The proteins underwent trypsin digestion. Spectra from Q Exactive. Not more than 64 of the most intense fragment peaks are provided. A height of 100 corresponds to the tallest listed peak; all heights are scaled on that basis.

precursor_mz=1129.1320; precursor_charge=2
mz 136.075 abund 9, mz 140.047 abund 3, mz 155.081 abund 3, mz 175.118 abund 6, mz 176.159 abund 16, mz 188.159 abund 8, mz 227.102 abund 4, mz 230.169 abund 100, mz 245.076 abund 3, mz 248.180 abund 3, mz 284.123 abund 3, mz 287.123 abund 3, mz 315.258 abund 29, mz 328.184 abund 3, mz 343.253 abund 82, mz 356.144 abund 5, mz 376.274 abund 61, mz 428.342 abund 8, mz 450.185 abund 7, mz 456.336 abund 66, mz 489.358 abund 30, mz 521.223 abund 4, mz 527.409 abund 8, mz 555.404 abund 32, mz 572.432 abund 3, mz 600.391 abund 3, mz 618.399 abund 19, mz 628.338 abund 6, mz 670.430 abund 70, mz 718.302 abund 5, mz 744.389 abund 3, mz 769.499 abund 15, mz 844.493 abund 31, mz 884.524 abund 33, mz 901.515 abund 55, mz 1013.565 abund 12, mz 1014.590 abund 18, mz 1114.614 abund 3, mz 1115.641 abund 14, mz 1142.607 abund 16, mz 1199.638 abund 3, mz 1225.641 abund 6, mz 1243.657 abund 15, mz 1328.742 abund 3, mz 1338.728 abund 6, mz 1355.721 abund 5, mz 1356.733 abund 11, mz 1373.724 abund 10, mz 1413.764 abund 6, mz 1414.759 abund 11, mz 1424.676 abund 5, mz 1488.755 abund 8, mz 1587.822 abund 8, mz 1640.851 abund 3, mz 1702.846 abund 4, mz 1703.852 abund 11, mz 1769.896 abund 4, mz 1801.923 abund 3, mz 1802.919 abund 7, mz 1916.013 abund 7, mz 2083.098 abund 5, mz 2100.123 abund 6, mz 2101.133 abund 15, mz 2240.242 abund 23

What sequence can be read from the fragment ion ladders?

Precursor (2+) at m/z 1129.1320: neutral mass 2256.249 Da.

y ions in order from the C-terminus, measured from water plus a proton (19.018):
y1 376.274: +357.256 = K(+229.16)
y2 489.358: +113.084 = L/I
y3 618.399: +129.041 = E
y5 844.493: +226.094 = a gap that could be E + P
y6 901.515: +57.022 = G
y7 1014.590: +113.075 = L/I
y8 1115.641: +101.051 = T
y10 1373.724: +258.083 = possibly E + E
y11 1488.755: +115.031 = D
y12 1587.822: +99.067 = V
y13 1702.846: +115.024 = D
y14 1801.923: +99.077 = V
MH+ minus the last y ion: 455.33 = possibly L/I + L/I, after taking off the terminal +229.16

b series read N-terminus first; origin at a proton (1.007):
b1 343.253: +342.246 = L/I with the terminal +229.16
b2 456.336: +113.083 = L/I
b3 555.404: +99.068 = V
b4 670.430: +115.026 = D
b5 769.499: +99.069 = V
b6 884.524: +115.025 = D
b7 1013.565: +129.041 = E
b8 1142.607: +129.042 = E
b9 1243.657: +101.050 = T
b10 1356.733: +113.076 = L/I
b11 1413.764: +57.031 = G

Combined: (+229.16)-LLVDVDEETLG[226.094]ELK(+229.16). These steps give only the mass of each gap. Leu and Ile weigh the same, so both are written L.

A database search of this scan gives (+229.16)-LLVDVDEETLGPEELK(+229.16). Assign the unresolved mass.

The gap of 226.094 is PE, calculated 226.095.
Calculated mass 2256.251 Da; observed 2256.249 Da.

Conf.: near certain
Assigned peaks: {"376.27": "y1", "489.36": "y2", "618.40": "y3", "844.49": "y5", "901.52": "y6", "1014.59": "y7", "1115.64": "y8", "1373.72": "y10", "1488.76": "y11", "1587.82": "y12", "1702.85": "y13", "1801.92": "y14", "343.25": "b1", "456.34": "b2", "555.40": "b3", "670.43": "b4", "769.50": "b5", "884.52": "b6", "1013.57": "b7", "1142.61": "b8", "1243.66": "b9", "1356.73": "b10", "1413.76": "b11", "600.39": "y3-H2O", "1355.72": "y10-H2O", "1225.64": "b9-H2O", "1338.73": "b10-H2O", "315.26": "a1", "428.34": "a2", "527.41": "a3", "1114.61": "a8", "1328.74": "a10", "155.08": "int. GP", "227.10": "int. PE", "245.08": "int. DE", "284.12": "int. GPE", "328.18": "int. LVD", "356.14": "int. PEE", "230.17": "cleaved tag"}